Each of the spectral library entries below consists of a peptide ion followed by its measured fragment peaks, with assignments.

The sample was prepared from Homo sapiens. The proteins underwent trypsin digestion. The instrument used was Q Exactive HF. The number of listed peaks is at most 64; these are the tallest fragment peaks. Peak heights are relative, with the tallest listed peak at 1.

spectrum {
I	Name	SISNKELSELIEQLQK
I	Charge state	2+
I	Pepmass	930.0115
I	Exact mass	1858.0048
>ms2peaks
103.078, 0.18
120.081, 0.22
126.115, 0.15
129.102, 1.00 [y1-H2O]
136.132, 0.15
147.113, 0.24 [y1]
159.999, 0.16
173.129, 0.77 [a2]
175.120, 0.15
201.123, 0.67 [b2]
226.119, 0.16
258.113, 0.14
258.145, 0.33 [y2-NH3]
275.170, 0.27 [y2]
306.030, 0.16
313.150, 0.24
388.257, 0.20 [y3]
441.209, 0.17
498.299, 0.17 [y4-H2O]
513.277, 0.16
642.302, 0.16 [b6-NH3]
645.353, 0.36 [y5]
659.335, 0.31 [b6]
758.449, 0.20 [y6]
772.419, 0.22 [b7]
871.514, 0.20 [y7]
921.494, 0.33 [prec-NH3^2]
1087.595, 0.33 [y9]
1200.669, 0.85 [y10]
1329.286, 0.16
1329.710, 0.60 [y11]
1332.643, 0.20
}
Assignment confidence: 0.99

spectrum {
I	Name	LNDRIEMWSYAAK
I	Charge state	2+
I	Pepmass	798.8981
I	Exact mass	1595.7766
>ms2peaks
120.081, 0.12
129.102, 0.78 [y1-H2O]
130.065, 0.19
130.087, 0.17 [y1-NH3]
136.076, 1.00 [imm. Y]
147.113, 0.56 [y1]
159.092, 0.18 [imm. W]
175.120, 0.10
218.150, 0.50 [y2]
236.017, 0.09
289.187, 0.16 [y3]
515.763, 0.11
539.281, 0.19 [y5]
703.710, 0.11
725.376, 0.10 [y6]
741.388, 0.12 [b6]
770.147, 0.10
872.435, 0.19 [b7]
1030.518, 0.11
1127.531, 0.20 [b9-H2O]
1145.534, 0.38 [b9]
1308.589, 0.13 [b10]
1351.648, 0.18 [y11-H2O]
1379.643, 0.19 [b11]
1422.656, 0.20
1450.669, 0.11 [b12]
}
Assignment confidence: 0.99

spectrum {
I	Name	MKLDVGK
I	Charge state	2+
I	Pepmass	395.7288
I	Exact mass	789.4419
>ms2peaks
103.089, 0.03
104.053, 0.20 [imm. M]
110.072, 0.10
120.081, 0.06
129.102, 1.00 [y1-H2O]
130.086, 0.12 [y1-NH3]
136.076, 0.06
147.113, 0.18 [y1]
154.499, 0.02
159.093, 0.02
175.119, 0.11
183.266, 0.02
186.124, 0.05 [y2-H2O]
187.236, 0.02
200.137, 0.03
204.134, 0.23 [y2]
209.284, 0.04
225.474, 0.03
227.802, 0.03
245.931, 0.50
246.122, 0.03
260.144, 0.04 [b2]
263.941, 0.12
303.203, 0.23 [y3]
321.695, 0.04 [y6-NH3^2]
330.206, 0.04 [y6^2]
418.228, 0.05 [y4]
428.292, 0.03
517.346, 0.06
531.313, 0.28 [y5]
659.408, 0.16 [y6]
}
Assignment confidence: 0.99